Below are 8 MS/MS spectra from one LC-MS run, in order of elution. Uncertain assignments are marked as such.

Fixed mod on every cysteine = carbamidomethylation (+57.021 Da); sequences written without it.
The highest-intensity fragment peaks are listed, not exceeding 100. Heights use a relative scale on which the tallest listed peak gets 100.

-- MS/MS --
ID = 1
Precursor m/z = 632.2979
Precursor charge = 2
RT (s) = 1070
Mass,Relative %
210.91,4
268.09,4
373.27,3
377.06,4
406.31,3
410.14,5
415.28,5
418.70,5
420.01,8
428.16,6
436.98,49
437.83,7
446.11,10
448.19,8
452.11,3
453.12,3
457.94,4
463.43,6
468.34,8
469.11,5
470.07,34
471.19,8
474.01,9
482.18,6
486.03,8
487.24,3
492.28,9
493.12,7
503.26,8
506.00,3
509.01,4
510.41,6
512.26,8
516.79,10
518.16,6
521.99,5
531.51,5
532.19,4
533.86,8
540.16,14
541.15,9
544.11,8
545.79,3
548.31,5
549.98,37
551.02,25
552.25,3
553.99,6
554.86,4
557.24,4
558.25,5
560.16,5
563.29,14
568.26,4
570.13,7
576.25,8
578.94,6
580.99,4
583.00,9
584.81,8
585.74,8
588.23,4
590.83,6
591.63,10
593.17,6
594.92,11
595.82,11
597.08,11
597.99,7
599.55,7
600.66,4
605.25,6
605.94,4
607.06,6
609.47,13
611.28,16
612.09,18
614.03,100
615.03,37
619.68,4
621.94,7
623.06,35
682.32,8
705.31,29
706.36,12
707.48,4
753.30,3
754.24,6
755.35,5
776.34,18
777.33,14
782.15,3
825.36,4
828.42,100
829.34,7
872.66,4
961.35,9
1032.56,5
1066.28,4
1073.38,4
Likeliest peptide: ETAGQAAAADTEK isolated at M+1 (prob. 0.99)
Chemical formula: C50H83N15O23
Explained intensity: 24%
Ions assigned: 377.06: y(3), 492.28: y(4), 563.29: y(5), 705.31: y(7), 776.34: y(8), 961.35: y(10), 1032.56: y(11), 516.79: y(11)^2, 558.25: b(6), 470.07: b(5)-17, 540.16: b(6)-18, 611.28: b(7)-18, 612.09: b(7)-17, 682.32: b(8)-18, 753.30: b(9)-18, 754.24: b(9)-17, 623.06: parent-18^2, 471.19: b(5)-17+i, 706.36: y(7)+i

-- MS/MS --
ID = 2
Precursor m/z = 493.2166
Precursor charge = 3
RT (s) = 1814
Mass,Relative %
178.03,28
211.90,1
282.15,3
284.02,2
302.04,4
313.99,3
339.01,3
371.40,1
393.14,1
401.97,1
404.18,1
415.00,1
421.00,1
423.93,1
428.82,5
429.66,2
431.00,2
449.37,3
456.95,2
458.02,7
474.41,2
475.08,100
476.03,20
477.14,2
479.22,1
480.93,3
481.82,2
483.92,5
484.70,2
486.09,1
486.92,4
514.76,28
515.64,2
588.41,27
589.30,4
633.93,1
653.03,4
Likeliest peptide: DGEFGDDSERPPR isolated at M+1 (prob. 0.99)
Chemical formula: C60H89N19O25
Explained intensity: 24%
Ions assigned: 428.82: y(7)^2, 514.76: y(9)^2, 588.41: y(10)^2, 653.03: y(11)^2, 302.04: b(3)

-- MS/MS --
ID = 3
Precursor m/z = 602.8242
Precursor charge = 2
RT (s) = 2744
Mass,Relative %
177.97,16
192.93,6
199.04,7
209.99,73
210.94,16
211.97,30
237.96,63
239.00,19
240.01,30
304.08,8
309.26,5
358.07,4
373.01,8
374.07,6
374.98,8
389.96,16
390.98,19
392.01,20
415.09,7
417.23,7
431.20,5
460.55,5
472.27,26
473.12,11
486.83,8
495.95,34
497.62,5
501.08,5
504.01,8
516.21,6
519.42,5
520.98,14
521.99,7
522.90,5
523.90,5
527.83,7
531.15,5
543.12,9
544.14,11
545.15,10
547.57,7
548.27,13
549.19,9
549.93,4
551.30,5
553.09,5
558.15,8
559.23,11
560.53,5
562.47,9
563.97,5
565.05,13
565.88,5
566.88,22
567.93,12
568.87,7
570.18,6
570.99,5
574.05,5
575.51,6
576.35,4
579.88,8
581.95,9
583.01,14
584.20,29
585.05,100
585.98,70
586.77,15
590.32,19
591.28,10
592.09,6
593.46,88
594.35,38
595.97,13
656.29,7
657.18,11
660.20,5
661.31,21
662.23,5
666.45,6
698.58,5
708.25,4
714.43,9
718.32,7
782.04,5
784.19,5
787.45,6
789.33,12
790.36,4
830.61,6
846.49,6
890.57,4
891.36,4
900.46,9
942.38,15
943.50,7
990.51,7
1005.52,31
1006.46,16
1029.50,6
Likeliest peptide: VVDTQIMLER isolated at M+1 (prob. 0.90)
Chemical formula: C51H90N14O17S
Explained intensity: 19%
Ions assigned: 304.08: y(2), 417.23: y(3), 548.27: y(4), 661.31: y(5), 789.33: y(6), 890.57: y(7), 1005.52: y(8), 199.04: b(2), 415.09: b(4), 543.12: b(5), 656.29: b(6), 787.45: b(7), 900.46: b(8), 1029.50: b(9), 593.46: parent-18^2, 662.23: y(5)+i, 790.36: y(6)+i, 1006.46: y(8)+i

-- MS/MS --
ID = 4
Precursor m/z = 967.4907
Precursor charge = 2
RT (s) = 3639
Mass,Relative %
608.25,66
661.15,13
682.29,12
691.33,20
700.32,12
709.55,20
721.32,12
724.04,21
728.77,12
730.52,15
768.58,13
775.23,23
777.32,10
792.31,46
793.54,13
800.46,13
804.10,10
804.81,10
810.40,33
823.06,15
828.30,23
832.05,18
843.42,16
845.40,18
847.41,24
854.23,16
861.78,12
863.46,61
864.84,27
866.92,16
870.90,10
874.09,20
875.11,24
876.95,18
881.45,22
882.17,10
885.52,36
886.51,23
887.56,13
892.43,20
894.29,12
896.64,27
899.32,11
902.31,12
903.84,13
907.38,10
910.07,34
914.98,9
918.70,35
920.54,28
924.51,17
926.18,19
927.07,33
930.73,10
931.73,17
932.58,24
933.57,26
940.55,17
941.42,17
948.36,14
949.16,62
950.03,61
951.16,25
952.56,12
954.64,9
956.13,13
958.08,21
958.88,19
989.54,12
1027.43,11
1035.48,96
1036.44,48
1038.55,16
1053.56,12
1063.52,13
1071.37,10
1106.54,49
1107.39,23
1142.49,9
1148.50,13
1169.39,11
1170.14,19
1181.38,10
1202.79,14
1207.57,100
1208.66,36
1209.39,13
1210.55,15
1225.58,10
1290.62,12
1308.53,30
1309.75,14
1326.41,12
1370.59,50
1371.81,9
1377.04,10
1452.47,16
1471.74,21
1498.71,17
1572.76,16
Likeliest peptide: FTLTTYTAN(+0.98)GAAITATSTK (prob. 0.99)
Chemical formula: C85H136N20O31
Explained intensity: 37%
Ions assigned: 608.25: y(6), 721.32: y(7), 792.31: y(8), 863.46: y(9), 920.54: y(10), 1035.48: y(11), 1106.54: y(12), 1207.57: y(13), 1370.59: y(14), 1471.74: y(15), 1572.76: y(16), 843.42: y(17)^2, 828.30: b(7), 899.32: b(8), 1071.37: b(10), 1142.49: b(11), 1498.71: b(15), 845.40: y(9)-18, 810.40: b(7)-18, 881.45: b(8)-18, 1036.44: y(11)+i, 1107.39: y(12)+i, 1208.66: y(13)+i

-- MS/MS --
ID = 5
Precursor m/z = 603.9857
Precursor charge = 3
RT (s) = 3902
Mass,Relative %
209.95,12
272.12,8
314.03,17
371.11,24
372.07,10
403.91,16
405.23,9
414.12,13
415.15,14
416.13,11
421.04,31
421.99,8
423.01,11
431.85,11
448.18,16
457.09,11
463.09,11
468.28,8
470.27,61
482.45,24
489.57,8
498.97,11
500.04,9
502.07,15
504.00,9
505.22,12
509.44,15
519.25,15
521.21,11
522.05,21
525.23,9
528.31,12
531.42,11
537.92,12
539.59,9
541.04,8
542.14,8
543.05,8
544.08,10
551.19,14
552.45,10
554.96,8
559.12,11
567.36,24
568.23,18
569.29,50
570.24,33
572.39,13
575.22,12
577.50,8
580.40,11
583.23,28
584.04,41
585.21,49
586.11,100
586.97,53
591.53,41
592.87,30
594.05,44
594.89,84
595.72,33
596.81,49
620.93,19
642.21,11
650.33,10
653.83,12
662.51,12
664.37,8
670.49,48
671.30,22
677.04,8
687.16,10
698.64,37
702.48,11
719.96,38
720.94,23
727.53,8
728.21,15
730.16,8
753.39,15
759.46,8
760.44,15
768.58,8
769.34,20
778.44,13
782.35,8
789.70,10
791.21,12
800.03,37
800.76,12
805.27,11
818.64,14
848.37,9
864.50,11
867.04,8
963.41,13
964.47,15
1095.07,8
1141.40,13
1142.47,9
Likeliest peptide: TAAGIPDDLDGDVVVVPR isolated at M+1 (prob. 0.90)
Chemical formula: C78H129N21O28
Explained intensity: 19%
Ions assigned: 272.12: y(2), 371.11: y(3), 470.27: y(4), 569.29: y(5), 698.64: y(13)^2, 414.12: b(5), 1141.40: b(12), 620.93: b(13)^2, 670.49: b(14)^2, 719.96: b(15)^2, 769.34: b(16)^2, 650.33: y(6)-18 or y(12)^2, 1142.47: b(12)+i

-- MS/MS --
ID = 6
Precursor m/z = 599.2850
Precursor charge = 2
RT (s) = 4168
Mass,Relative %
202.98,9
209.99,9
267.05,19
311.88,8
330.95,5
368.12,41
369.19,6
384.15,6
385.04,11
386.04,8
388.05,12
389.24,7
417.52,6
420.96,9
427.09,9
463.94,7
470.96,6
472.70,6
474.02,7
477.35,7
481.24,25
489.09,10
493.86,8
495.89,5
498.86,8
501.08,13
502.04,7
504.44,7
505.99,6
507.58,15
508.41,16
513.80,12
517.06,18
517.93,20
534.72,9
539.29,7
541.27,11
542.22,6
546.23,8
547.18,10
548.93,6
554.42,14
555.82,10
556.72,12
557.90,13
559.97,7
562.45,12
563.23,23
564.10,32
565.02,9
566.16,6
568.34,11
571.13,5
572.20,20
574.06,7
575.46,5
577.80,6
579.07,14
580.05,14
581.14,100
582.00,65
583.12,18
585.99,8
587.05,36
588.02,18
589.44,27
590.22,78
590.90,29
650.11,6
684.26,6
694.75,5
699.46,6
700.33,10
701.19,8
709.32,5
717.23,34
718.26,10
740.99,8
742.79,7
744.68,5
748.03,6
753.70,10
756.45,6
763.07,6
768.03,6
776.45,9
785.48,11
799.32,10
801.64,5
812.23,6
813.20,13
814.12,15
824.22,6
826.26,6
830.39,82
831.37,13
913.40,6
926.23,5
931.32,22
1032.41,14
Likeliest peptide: ANSESDLLTTF (prob. 0.99)
Chemical formula: C51H80N12O21
Explained intensity: 28%
Ions assigned: 267.05: y(2), 368.12: y(3), 481.24: y(4), 709.32: y(6), 489.09: b(5), 717.23: b(7), 830.39: b(8), 931.32: b(9), 1032.41: b(10), 384.15: b(4)-18, 385.04: b(4)-17, 812.23: b(8)-18, 913.40: b(9)-18, 590.22: parent-18^2, 369.19: y(3)+i, 718.26: b(7)+i, 831.37: b(8)+i

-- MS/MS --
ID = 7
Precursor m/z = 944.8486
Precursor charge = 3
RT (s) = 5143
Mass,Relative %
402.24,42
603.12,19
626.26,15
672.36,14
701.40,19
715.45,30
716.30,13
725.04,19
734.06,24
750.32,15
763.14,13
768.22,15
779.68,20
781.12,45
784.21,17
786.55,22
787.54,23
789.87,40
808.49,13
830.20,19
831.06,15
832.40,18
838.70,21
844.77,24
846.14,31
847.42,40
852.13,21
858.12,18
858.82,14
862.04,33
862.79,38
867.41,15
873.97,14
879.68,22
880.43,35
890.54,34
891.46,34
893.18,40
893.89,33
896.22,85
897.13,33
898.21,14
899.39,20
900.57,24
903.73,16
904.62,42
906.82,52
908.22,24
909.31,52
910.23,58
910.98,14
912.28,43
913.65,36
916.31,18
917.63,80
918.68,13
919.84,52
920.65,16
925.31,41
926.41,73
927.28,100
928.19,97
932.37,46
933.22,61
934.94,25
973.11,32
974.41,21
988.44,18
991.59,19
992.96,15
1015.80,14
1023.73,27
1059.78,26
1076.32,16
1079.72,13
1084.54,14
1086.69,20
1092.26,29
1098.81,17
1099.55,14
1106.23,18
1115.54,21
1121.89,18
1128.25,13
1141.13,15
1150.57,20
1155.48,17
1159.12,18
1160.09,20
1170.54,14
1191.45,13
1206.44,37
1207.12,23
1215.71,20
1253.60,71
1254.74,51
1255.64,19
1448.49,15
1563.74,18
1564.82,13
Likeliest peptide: LGIPTAM(+15.99)HNLGGVTSLPDLAAALSIPASK isolated at M+1 (prob. 0.80) or other (prob. 0.20)
Ions assigned: 402.24: y(4), 715.45: y(7), 786.55: y(8), 1253.60: y(13), 784.21: y(24)^3, 906.82: y(28)^3, 789.87: b(16)^2, 838.70: b(17)^2, 896.22: b(18)^2, 1023.73: b(21)^2, 1115.54: b(23)^2, 1159.12: b(24)^2, 1215.71: b(25)^2, 716.30: y(7)+i, 1254.74: y(13)+i

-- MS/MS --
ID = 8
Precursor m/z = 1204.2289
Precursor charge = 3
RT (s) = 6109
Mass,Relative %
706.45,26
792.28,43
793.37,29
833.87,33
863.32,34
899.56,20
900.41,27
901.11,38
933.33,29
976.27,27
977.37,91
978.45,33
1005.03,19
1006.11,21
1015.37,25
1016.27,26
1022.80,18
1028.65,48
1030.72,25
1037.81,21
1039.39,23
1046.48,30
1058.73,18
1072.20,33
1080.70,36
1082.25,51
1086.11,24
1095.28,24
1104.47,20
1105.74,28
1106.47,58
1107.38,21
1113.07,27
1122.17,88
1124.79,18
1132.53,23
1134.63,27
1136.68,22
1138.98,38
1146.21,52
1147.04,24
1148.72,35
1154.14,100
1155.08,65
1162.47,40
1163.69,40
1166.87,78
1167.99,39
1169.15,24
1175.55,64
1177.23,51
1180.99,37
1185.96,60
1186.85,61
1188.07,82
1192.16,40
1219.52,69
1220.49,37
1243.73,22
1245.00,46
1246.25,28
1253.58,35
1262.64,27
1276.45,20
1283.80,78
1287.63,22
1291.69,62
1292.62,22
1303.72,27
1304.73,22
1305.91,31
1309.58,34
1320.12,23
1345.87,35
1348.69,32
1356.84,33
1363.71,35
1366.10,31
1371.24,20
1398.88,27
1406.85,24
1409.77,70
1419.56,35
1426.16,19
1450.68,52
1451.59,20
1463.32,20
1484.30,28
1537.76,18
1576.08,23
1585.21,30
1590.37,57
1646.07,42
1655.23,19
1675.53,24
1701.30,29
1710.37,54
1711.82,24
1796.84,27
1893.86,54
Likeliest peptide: SEILQNLTEFQFSCVM(+15.99)YNAVLENACSELGAR isolated at M+1 (prob. 0.99)
Chemical formula: C154H241N41O53S3
Explained intensity: 28%
Ions assigned: 792.28: y(7), 863.32: y(8), 977.37: y(9), 1106.47: y(10), 1219.52: y(11), 833.87: y(15)^2, 1080.70: y(19)^2, 1154.14: y(20)^2, 1291.69: y(22)^2, 1406.85: y(24)^2, 1463.32: y(25)^2, 1175.55: b(10), 1303.72: b(11), 1450.68: b(12), 1537.76: b(13), 1796.84: b(15), 1409.77: b(24)^2, 1243.73: b(21)-18^2, 793.37: y(7)+i, 978.45: y(9)+i, 1107.38: y(10)+i, 1220.49: y(11)+i, 1304.73: b(11)+i, 1451.59: b(12)+i

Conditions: Only two runs are present: one labelled as a control and one labelled 'PDSSalt', probably a salt treatment or a different sample type. Proteolysis: trypsin. The experiment used CID for fragmentation. The fragment scans are low resolution (about ±0.5 m/z).